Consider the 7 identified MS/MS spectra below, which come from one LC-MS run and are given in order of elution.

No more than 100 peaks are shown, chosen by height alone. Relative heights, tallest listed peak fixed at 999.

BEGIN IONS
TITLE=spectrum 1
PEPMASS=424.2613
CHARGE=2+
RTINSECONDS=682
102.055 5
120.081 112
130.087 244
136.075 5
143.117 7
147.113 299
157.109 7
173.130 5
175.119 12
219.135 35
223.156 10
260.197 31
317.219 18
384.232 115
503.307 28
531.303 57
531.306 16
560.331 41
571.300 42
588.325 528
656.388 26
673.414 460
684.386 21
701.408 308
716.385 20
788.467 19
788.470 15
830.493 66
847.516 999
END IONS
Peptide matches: {"RINFGIK": "near certain"}
Matched intensity: 93%
Bonds covered: 4 of 6
Matched peaks: 120.081 Imm-F | 130.087 y1-NH3 | 147.113 y1 | 260.197 y2 | 317.219 y3 | 384.232 b3 | 503.307 a4 | 531.303 b4 | 560.331 a5 | 571.300 b5-NH3 | 588.325 b5 | 673.414 a6 | 684.386 b6-NH3 | 701.408 b6 | 847.516 precursor

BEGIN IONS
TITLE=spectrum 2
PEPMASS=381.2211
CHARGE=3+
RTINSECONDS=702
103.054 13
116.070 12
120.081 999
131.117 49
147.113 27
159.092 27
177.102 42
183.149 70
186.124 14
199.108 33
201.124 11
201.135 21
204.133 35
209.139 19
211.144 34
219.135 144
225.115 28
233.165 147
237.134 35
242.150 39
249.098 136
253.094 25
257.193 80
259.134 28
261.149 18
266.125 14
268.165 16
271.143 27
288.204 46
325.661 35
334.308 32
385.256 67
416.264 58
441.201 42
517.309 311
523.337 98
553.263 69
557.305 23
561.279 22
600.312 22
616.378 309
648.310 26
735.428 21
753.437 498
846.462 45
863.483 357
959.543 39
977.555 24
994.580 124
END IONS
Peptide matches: {"FLQHVTQLR": "near certain"}
Matched intensity: 68%
Bonds covered: 6 of 8
Matched peaks: 120.081 Imm-F | 201.124 internal VT | 209.139 internal HV-CO | 233.165 a2 | 237.134 internal HV | 242.150 internal LQ | 266.125 internal QH | 288.204 y2 | 416.264 y3 | 517.309 y4 | 616.378 y5 | 735.428 y6-H2O | 753.437 y6 | 863.483 y7-H2O | 977.555 y8-NH3 | 994.580 y8

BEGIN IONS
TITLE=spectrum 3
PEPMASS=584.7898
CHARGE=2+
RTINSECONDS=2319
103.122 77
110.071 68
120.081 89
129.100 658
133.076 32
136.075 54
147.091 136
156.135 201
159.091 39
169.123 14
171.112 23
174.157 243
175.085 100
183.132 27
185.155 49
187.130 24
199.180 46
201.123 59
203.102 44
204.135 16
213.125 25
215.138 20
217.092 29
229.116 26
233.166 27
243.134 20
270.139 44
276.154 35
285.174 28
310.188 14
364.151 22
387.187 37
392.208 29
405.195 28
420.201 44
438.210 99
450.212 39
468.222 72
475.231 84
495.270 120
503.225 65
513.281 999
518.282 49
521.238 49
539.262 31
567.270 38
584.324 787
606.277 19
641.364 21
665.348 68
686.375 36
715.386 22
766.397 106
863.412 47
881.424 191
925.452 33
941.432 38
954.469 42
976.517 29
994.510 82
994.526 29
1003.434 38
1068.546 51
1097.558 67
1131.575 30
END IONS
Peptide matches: {"SSLDTFLEEK": "near certain"}
Matched intensity: 13%
Bonds covered: 7 of 9
Matched peaks: 120.081 Imm-F | 276.154 y2 | 387.187 y3-H2O | 405.195 y3 | 518.282 y4 | 665.348 y5 | 766.397 y6 | 863.412 y7-H2O | 881.424 y7 | 994.510 y8

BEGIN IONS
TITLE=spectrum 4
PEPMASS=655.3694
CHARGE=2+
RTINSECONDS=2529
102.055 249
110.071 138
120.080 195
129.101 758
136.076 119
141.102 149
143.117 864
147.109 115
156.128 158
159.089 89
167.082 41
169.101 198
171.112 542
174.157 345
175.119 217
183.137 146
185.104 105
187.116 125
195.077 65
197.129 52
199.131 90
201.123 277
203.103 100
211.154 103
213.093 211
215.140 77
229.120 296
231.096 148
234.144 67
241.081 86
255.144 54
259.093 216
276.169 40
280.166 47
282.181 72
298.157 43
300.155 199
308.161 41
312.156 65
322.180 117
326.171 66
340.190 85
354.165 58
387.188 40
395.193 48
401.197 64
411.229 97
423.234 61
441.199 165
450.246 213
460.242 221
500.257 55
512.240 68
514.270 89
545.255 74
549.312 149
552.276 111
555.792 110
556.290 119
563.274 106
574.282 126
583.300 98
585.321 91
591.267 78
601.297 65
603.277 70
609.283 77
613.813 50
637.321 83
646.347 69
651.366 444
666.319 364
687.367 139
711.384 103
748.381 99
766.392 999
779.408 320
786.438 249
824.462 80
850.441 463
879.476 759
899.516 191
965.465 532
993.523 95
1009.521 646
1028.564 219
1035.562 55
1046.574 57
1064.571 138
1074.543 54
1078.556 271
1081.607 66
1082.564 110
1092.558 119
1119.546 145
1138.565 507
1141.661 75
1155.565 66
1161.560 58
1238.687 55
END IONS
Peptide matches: {"APLEIVLNPESK": "very likely"}
Matched intensity: 15%
Bonds covered: 9 of 11
Matched peaks: 102.055 Imm-E | 129.101 y1-H2O | 141.102 a2 | 234.144 y2 | 282.181 b3 | 411.229 b4 | 460.242 y4 | 574.282 y5 | 687.367 y6 | 786.438 y7 | 899.516 y8 | 1028.564 y9 | 1141.661 y10 | 1238.687 y11
Likely co-fragmented peptide: ETLDALNEFTR/2 at m/z 654.82, with 175.119 y1 | 231.096 b2 | 276.169 y2 | 423.234 y3 | 552.276 y4 | 666.319 y5 | 779.408 y6 | 850.441 y7 | 965.465 y8 | 1078.556 y9

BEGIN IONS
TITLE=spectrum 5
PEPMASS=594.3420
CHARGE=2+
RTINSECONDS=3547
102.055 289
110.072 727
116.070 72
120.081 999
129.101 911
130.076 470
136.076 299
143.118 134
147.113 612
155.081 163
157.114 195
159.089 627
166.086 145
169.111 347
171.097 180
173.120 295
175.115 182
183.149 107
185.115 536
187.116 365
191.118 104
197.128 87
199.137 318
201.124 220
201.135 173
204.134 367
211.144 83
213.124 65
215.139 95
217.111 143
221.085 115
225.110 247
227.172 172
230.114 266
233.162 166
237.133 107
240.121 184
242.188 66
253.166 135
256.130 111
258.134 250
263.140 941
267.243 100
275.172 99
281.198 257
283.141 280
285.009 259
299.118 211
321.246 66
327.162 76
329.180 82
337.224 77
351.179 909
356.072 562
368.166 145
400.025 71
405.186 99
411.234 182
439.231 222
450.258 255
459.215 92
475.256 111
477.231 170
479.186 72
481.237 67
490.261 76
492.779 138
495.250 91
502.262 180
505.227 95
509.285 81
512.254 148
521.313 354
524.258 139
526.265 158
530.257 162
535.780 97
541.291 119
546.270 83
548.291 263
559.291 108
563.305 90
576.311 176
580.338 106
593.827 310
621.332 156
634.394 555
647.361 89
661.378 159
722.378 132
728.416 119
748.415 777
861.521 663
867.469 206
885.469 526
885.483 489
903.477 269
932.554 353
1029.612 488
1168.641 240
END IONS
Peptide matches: {"TGPANLLAVFGK": "near certain"}
Matched intensity: 22%
Bonds covered: 7 of 11
Matched peaks: 120.081 Imm-F | 129.101 y1-H2O | 147.113 y1 | 204.134 y2 | 256.130 b3 | 521.313 y5 | 634.394 y6 | 861.521 y8 | 932.554 y9 | 1029.612 y10

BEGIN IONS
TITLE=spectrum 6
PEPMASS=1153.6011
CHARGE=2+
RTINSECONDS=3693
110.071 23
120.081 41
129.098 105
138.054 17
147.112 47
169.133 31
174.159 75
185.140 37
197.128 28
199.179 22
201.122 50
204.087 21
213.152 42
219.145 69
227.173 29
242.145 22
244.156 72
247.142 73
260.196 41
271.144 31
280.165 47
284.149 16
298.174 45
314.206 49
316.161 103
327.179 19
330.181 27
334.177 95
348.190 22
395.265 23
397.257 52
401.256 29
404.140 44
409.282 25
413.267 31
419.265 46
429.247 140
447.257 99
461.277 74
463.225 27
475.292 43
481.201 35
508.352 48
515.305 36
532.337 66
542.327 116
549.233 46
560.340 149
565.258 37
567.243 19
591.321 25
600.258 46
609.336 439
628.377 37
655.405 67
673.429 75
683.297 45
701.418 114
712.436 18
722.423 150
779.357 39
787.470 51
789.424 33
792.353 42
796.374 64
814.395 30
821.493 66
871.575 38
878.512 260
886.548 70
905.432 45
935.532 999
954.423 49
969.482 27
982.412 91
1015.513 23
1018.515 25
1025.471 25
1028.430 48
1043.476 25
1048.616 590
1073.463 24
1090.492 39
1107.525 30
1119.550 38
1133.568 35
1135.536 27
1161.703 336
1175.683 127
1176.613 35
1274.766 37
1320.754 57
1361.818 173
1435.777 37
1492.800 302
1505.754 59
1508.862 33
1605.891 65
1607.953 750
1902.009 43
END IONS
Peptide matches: {"SDNSPVTIGDYSAQAVIINTIK": "very likely"}
Matched intensity: 10%
Bonds covered: 9 of 21
Matched peaks: 147.112 y1 | 260.196 y2 | 404.140 b4 | 475.292 y4 | 600.258 b6 | 683.297 b7-H2O | 796.374 b8-H2O | 814.395 b8 | 1320.754 y12 | 1435.777 y13 | 1492.800 y14 | 1605.891 y15

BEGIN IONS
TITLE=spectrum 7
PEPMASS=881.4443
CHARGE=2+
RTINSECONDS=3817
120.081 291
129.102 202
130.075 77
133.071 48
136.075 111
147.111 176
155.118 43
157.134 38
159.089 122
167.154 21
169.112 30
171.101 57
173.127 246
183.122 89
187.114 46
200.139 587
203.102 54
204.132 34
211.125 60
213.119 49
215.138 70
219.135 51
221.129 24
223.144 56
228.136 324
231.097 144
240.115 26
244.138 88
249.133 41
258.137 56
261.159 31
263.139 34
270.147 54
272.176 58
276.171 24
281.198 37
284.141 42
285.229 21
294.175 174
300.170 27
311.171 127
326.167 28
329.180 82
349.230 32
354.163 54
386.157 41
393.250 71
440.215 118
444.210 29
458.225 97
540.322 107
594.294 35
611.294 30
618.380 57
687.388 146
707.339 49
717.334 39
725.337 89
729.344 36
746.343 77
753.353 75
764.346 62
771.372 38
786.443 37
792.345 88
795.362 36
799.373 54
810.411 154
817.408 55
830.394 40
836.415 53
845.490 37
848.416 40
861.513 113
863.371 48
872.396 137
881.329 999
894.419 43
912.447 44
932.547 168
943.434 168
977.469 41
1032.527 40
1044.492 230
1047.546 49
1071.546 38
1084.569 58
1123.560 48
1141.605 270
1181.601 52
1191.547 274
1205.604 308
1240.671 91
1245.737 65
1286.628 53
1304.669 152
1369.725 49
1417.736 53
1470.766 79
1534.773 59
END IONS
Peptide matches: {"NITEVGTM[+15.9949]NVFFVFK": "near certain"}
Matched intensity: 37%
Bonds covered: 10 of 14
Matched peaks: 120.081 Imm-F | 129.102 y1-H2O | 147.111 y1 | 200.139 a2 | 228.136 b2 | 276.171 y2-H2O | 311.171 b3-H2O | 329.180 b3 | 393.250 y3 | 440.215 b4-H2O | 458.225 b4 | 540.322 y4 | 594.294 y10-H2O++ | 687.388 y5 | 786.443 y6 | 912.447 b9-CH4SO | 1047.546 y8 | 1141.605 y10-CH4SO | 1205.604 y10 | 1240.671 y11-CH4SO | 1304.669 y11 | 1369.725 y12-CH4SO | 1470.766 y13-CH4SO | 1534.773 y13

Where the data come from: The digesting enzyme was trypsin.